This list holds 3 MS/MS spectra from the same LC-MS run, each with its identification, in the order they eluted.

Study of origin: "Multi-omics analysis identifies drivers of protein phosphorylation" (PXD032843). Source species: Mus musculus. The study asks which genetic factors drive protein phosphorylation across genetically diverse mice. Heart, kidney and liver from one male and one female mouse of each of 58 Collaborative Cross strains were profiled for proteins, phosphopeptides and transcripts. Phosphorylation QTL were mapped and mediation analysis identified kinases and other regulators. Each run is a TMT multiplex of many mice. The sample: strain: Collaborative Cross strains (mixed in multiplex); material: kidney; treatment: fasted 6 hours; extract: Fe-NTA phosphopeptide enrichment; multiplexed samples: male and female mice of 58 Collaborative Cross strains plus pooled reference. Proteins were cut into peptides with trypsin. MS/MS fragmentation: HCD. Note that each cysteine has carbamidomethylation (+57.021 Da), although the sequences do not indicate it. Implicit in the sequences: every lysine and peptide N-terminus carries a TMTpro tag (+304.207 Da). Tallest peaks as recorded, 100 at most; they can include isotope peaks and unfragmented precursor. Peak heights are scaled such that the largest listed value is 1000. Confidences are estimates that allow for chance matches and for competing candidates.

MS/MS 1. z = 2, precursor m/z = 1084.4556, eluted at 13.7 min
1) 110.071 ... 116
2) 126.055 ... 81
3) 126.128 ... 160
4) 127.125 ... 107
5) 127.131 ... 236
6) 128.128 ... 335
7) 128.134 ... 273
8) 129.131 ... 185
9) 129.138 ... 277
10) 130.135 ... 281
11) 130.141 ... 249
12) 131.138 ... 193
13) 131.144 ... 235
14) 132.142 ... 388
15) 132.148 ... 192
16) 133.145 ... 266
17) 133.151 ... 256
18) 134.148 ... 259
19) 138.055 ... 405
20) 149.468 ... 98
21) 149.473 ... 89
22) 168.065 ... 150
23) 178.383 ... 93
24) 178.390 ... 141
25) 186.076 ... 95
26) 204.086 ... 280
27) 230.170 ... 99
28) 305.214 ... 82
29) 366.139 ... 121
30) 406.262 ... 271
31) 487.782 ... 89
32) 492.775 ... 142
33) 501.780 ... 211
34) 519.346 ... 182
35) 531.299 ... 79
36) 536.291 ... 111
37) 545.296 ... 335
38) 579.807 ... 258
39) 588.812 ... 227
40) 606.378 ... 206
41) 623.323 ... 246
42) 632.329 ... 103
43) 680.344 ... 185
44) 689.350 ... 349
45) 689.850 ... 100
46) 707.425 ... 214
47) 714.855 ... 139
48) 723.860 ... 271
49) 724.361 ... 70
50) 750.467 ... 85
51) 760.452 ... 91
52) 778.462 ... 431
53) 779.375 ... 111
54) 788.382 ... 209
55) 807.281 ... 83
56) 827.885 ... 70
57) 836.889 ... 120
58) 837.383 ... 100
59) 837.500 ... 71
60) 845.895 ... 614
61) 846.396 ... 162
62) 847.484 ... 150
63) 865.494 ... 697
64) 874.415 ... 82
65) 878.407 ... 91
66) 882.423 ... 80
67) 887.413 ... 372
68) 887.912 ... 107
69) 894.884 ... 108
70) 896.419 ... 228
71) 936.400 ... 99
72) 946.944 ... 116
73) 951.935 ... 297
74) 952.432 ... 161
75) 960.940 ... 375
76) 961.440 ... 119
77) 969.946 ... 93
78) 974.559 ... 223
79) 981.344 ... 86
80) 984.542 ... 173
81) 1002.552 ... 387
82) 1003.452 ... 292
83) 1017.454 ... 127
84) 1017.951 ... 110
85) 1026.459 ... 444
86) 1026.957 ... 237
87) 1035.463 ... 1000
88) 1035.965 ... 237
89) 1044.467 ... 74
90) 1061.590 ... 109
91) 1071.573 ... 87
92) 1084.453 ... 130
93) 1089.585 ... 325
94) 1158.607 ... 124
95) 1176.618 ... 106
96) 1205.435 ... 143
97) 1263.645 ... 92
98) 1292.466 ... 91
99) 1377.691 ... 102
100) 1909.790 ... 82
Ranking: {"TLSTASHSSSNS[+79.9663]EDTEM": 0.99}
From protein: Na(+)/H(+) exchange regulatory cofactor NHE-RF3 (Pdzk1, Q9JIL4); Protein positions: 503-519; Measured neutral mass: 2166.897 Da
Annotated peaks: 110.07 -> H immonium | 126.13 -> tag reporter | 127.13 -> tag reporter | 127.13 -> tag reporter | 128.13 -> tag reporter | 128.13 -> tag reporter | 129.13 -> tag reporter | 129.14 -> tag reporter | 130.14 -> tag reporter | 130.14 -> tag reporter | 131.14 -> tag reporter | 131.14 -> tag reporter | 132.14 -> tag reporter | 132.15 -> tag reporter | 133.15 -> tag reporter | 133.15 -> tag reporter | 134.15 -> tag reporter | 305.21 -> whole tag | 406.26 -> b1 | 519.35 -> b2 | 536.29 -> b8-18^2 | 545.30 -> b8^2 | 579.81 -> b9-18^2 | 588.81 -> b9^2 | 606.38 -> b3 | 623.32 -> b10-18^2 | 632.33 -> b10^2 | 680.34 -> b11-18^2 | 689.35 -> b11^2 | 689.85 -> b11^2 isotope | 707.43 -> b4 | 723.86 -> b12-98^2 | 724.36 -> b12-98^2 isotope | 750.47 -> a5 | 760.45 -> b5-18 | 778.46 -> b5 | 788.38 -> b13-98^2 | 807.28 -> y7-98 | 837.50 -> a6 | 845.90 -> b14-98^2 | 846.40 -> b14-98^2 isotope | 847.48 -> b6-18 | 865.49 -> b6 | 894.88 -> b14^2 | 896.42 -> b15-98^2 | 936.40 -> b15-18^2 | 960.94 -> b16-98^2 | 961.44 -> b16-98^2 isotope | 974.56 -> a7 | 981.34 -> y9-98 | 984.54 -> b7-18 | 1002.55 -> b7 | 1035.46 -> precursor-98^2 | 1035.97 -> precursor-98^2 isotope | 1061.59 -> a8 | 1071.57 -> b8-18 | 1084.45 -> precursor^2 | 1089.59 -> b8 | 1158.61 -> b9-18 | 1176.62 -> b9 | 1205.44 -> y11-98 | 1263.65 -> b10 | 1292.47 -> y12-98 | 1377.69 -> b11

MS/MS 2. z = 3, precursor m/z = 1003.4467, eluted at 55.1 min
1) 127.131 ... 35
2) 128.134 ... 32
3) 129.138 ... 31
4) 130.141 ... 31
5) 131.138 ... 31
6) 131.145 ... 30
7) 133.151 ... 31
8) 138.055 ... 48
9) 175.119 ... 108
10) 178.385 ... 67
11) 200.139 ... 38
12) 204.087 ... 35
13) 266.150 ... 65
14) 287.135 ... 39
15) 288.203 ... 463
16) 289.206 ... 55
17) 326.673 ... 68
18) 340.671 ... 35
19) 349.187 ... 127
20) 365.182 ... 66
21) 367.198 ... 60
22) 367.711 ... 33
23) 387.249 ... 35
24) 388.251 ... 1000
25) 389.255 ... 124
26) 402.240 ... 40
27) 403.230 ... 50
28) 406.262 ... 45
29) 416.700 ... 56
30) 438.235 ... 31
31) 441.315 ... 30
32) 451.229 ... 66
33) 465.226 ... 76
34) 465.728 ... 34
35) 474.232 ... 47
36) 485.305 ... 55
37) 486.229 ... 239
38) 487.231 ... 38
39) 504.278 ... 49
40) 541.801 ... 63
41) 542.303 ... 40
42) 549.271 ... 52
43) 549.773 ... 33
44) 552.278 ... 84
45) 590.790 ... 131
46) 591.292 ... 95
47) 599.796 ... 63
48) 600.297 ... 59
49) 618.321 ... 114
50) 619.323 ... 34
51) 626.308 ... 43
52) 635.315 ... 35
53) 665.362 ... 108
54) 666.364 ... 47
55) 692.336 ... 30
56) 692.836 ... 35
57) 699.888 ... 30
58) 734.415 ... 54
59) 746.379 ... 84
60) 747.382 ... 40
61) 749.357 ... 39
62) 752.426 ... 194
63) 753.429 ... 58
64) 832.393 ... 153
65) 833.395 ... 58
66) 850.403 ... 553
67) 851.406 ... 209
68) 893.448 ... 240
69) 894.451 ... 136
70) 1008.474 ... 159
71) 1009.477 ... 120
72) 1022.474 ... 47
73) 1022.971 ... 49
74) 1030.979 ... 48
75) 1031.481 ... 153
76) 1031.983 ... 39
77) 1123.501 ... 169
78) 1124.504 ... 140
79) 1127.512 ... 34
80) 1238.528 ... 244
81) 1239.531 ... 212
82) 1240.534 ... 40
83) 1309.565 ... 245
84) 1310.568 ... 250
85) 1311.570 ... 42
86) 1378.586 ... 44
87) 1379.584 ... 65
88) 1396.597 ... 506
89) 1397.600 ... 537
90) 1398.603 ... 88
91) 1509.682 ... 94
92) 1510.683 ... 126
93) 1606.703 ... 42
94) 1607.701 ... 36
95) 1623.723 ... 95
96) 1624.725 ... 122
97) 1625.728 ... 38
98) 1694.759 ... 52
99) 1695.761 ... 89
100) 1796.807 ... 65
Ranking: {"T[+79.9663]PPST[+79.9663]PPATANLSADDDFQNTDLR": 0.90, "T[+79.9663]PPS[+79.9663]TPPATANLSADDDFQNTDLR": 0.05}
The peaks do not settle the modification site.
From protein: Deoxynucleoside triphosphate triphosphohydrolase SAMHD1 (Samhd1, Q60710); Protein positions: 52-75; Measured neutral mass: 3007.318 Da
Annotated peaks (best match): 127.13 -> tag reporter | 128.13 -> tag reporter | 129.14 -> tag reporter | 130.14 -> tag reporter | 131.14 -> tag reporter | 131.15 -> tag reporter | 133.15 -> tag reporter | 175.12 -> y1 | 266.15 -> internal PPA | 287.14 -> internal TAN | 288.20 -> y2 | 289.21 -> y2 isotope | 365.18 -> y6-17^2 | 367.20 -> internal PPAT | 403.23 -> y3 | 438.24 -> internal PPATA | 485.31 -> b2-98 | 486.23 -> b1 | 487.23 -> b1 isotope | 504.28 -> y4 | 552.28 -> internal PPATAN | 618.32 -> y5 | 619.32 -> y5 isotope | 746.38 -> y6 | 747.38 -> y6 isotope | 749.36 -> b4-18 | 850.40 -> b5-98 | 851.41 -> b5-98 isotope | 893.45 -> y7 | 894.45 -> y7 isotope | 1008.47 -> y8 | 1009.48 -> y8 isotope | 1022.47 -> y19-17^2 | 1022.97 -> y19-17^2 isotope | 1030.98 -> y19^2 | 1123.50 -> y9 | 1124.50 -> y9 isotope | 1238.53 -> y10 | 1239.53 -> y10 isotope | 1240.53 -> y10 2nd isotope | 1309.57 -> y11 | 1310.57 -> y11 isotope | 1311.57 -> y11 2nd isotope | 1378.59 -> y12-18 | 1379.58 -> y12-18 isotope | 1396.60 -> y12 | 1397.60 -> y12 isotope | 1398.60 -> y12 2nd isotope | 1509.68 -> y13 | 1510.68 -> y13 isotope | 1606.70 -> y14-17 | 1607.70 -> y14-17 isotope | 1623.72 -> y14 | 1624.73 -> y14 isotope | 1625.73 -> y14 2nd isotope | 1694.76 -> y15 | 1695.76 -> y15 isotope

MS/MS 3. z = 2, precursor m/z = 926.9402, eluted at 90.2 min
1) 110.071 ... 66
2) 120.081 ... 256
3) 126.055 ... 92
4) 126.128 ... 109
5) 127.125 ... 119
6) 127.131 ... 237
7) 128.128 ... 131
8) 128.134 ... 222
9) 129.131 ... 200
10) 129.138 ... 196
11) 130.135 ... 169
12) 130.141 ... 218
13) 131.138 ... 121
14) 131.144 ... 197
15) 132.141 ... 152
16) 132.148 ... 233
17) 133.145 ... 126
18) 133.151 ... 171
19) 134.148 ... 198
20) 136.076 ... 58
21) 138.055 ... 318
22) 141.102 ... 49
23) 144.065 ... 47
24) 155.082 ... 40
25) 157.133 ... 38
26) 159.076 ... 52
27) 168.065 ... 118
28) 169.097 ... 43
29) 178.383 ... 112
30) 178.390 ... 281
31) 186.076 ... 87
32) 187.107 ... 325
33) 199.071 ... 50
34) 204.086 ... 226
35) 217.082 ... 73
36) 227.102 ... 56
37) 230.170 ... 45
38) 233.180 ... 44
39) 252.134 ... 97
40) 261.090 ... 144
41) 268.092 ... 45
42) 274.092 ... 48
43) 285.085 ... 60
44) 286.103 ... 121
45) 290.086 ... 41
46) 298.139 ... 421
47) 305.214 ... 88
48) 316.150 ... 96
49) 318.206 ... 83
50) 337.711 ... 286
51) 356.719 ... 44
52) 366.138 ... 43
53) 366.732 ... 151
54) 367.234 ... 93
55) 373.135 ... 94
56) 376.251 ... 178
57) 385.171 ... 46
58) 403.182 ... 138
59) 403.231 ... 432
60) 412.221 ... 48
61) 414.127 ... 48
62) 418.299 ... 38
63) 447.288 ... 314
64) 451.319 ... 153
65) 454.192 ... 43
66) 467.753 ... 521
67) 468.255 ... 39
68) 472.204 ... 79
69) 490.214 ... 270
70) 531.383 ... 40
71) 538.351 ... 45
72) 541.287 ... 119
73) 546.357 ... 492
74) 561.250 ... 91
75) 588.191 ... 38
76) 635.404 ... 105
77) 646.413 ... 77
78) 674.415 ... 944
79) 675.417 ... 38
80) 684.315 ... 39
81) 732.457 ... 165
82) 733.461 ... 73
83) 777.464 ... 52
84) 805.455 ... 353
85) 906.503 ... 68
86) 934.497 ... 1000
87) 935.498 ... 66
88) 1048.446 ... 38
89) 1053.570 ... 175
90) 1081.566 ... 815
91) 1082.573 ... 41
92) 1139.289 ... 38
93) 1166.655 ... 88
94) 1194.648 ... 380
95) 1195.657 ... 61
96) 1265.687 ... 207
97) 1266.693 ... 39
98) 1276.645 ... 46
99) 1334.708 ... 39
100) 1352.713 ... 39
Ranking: {"AAVQMEFLASSES[+79.9663]V": 0.98}
From protein: Solute carrier family 2, facilitated glucose transporter member 2 (Slc2a2, P14246); Protein positions: 510-523; Measured neutral mass: 1851.866 Da
Annotated peaks: 120.08 -> F immonium | 126.13 -> tag reporter | 127.13 -> tag reporter | 127.13 -> tag reporter | 128.13 -> tag reporter | 128.13 -> tag reporter | 129.13 -> tag reporter | 129.14 -> tag reporter | 130.14 -> tag reporter | 130.14 -> tag reporter | 131.14 -> tag reporter | 131.14 -> tag reporter | 132.14 -> tag reporter | 132.15 -> tag reporter | 133.15 -> tag reporter | 133.15 -> tag reporter | 134.15 -> tag reporter | 159.08 -> internal AS | 187.11 -> y2-98 | 199.07 -> internal SE-18 | 217.08 -> internal SE | 261.09 -> internal ME | 285.09 -> y2 | 305.21 -> whole tag | 316.15 -> y3-98 | 376.25 -> b1 | 403.18 -> y4-98 | 414.13 -> y3 | 447.29 -> b2 | 490.21 -> y5-98 | 546.36 -> b3 | 561.25 -> y6-98 | 588.19 -> y5 | 646.41 -> a4 | 674.42 -> b4 | 675.42 -> b4 isotope | 777.46 -> a5 | 805.46 -> b5 | 906.50 -> a6 | 934.50 -> b6 | 935.50 -> b6 isotope | 1053.57 -> a7 | 1081.57 -> b7 | 1082.57 -> b7 isotope | 1166.66 -> a8 | 1194.65 -> b8 | 1195.66 -> b8 isotope | 1265.69 -> b9 | 1266.69 -> b9 isotope | 1334.71 -> b10-18 | 1352.71 -> b10